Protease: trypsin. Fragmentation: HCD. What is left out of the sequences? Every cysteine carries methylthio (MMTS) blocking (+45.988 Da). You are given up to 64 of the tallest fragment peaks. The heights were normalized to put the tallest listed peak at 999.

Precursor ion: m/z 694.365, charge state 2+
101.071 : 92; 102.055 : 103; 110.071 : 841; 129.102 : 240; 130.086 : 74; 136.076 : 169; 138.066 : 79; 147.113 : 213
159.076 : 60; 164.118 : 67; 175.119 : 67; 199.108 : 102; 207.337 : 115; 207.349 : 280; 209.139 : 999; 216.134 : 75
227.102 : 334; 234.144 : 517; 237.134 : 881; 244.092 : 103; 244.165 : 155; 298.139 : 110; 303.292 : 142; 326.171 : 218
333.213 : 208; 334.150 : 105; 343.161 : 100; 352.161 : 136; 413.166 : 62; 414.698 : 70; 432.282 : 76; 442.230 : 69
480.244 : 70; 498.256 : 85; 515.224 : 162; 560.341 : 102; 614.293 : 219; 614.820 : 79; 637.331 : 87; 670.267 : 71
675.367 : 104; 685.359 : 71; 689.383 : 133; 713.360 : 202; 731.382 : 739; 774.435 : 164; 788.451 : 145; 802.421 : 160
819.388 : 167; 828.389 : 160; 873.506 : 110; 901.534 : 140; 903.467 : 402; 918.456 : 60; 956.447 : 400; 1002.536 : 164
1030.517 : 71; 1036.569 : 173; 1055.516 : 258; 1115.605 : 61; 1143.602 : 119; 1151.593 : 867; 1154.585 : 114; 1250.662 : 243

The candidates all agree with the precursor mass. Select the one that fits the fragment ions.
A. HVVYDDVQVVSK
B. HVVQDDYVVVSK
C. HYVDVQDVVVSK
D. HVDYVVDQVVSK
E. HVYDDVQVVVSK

Option D: HVDYVVDQVVSK.

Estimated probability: 99%
Identified fragments: a2 = 209.139, b2 = 237.134, y10 = 1151.593, H immonium = 110.071, y2 = 234.144, b8 = 956.447, b9 = 1055.516, y11 = 1250.662, y1-18 = 129.102, b5 = 614.293, y1 = 147.113, y3 = 333.213, b6 = 713.360, y9 = 1036.569, Y immonium = 136.076, y7 = 774.435, b4 = 515.224, b7 = 828.389, b3 = 352.161, b10 = 1154.585, y8 = 873.506, b3-18 = 334.150, y6 = 675.367, int DQ = 244.092, y5 = 560.341, int VDQ = 343.161, Q immonium = 101.071, y4 = 432.282, y2-18 = 216.134, y1-17 = 130.086, parent-18^2+ = 685.359, b7^2+ = 414.698, int VVDQ = 442.230